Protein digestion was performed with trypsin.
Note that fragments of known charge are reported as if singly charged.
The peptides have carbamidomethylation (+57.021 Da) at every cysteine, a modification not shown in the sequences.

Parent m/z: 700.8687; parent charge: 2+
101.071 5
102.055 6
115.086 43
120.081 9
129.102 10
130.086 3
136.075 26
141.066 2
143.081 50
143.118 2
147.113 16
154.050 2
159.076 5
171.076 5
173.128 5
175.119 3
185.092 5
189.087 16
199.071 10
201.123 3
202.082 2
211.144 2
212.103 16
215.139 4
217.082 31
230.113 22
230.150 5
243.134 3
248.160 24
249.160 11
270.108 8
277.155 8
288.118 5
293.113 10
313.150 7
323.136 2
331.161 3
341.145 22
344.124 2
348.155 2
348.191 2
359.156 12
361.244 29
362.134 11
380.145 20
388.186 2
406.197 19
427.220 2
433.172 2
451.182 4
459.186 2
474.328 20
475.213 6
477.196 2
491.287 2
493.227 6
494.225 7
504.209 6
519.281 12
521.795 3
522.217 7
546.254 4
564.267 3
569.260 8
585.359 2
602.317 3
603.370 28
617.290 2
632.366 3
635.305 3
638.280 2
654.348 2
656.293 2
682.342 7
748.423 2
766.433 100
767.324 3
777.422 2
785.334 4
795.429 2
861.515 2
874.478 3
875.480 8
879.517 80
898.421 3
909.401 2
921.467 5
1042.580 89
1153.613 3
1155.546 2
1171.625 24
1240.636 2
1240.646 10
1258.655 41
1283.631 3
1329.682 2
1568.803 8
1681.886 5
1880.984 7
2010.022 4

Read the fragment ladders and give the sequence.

The precursor appears at m/z 700.8687 with charge 2+; its neutral mass is 1399.723 Da.

y ladder, read from the C-terminal end, beginning with water plus a proton (19.018):
y1 147.113: +128.095 = K
y2 248.160: +101.047 = T
y3 361.244: +113.084 = L/I
y4 474.328: +113.084 = L/I
y5 603.370: +129.042 = E
y6 766.433: +163.063 = Y
y7 879.517: +113.084 = L/I
y8 1042.580: +163.063 = Y
y9 1171.625: +129.045 = E
y10 1258.655: +87.030 = S
y11 1329.682: +71.027 = A
Beyond the last y ion, up to the whole peptide (MH+): 71.05 = A

b series from the N-terminal end, starting value H+ (1.007):
b2 143.081: +142.074 = maybe A + A
b3 230.113: +87.032 = S
b4 359.156: +129.043 = E
b5 522.217: +163.061 = Y
b6 635.305: +113.088 = L/I

AASEYLYEILTK, calculated mass 1399.723 Da, is the peptide that was matched. Telling L from I takes more than these masses.

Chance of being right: 99%
Fragment ions: 766.433 (y6) | 1042.580 (y8) | 879.517 (y7) | 143.081 (b2) | 115.086 (a2) | 1258.655 (y10) | 217.082 (internal-SE) | 361.244 (y3) | 603.370 (y5) | 136.075 (imm. Y) | 248.160 (y2) | 1171.625 (y9) | 341.145 (b4-H2O) | 230.113 (b3) | 474.328 (y4) | 380.145 (internal-SEY) | 406.197 (internal-EYL) | 189.087 (internal-SE-CO) | 147.113 (y1) | 212.103 (b3-H2O) | 519.281 (internal-LYEI) | 359.156 (b4) | 362.134 (internal-SEY-H2O) | 249.160 (internal-YL-CO) | 293.113 (internal-EY) | 199.071 (internal-SE-H2O) | 1240.646 (y10-H2O) | 129.102 (y1-H2O) | 569.260 (internal-EYLY) | 270.108 (internal-ASE-H2O) | 277.155 (internal-YL) | 494.225 (a5) | 522.217 (b5) | 493.227 (internal-SEYL) | 504.209 (b5-H2O) | 102.055 (imm. E) | 288.118 (internal-ASE) | 159.076 (internal-AS) | 230.150 (y2-H2O) | 451.182 (internal-ASEY) | 215.139 (internal-LT) | 331.161 (a4) | 130.086 (y1-NH3) | 1153.613 (y9-H2O) | 635.305 (b6) | 521.795 (y8++) | 243.134 (internal-EI) | 748.423 (y6-H2O) | 617.290 (b6-H2O) | 388.186 (internal-EYL-H2O) | 909.401 (b8-H2O) | 1329.682 (y11) | 861.515 (y7-H2O) | 585.359 (y5-H2O) | 141.066 (internal-AS-H2O)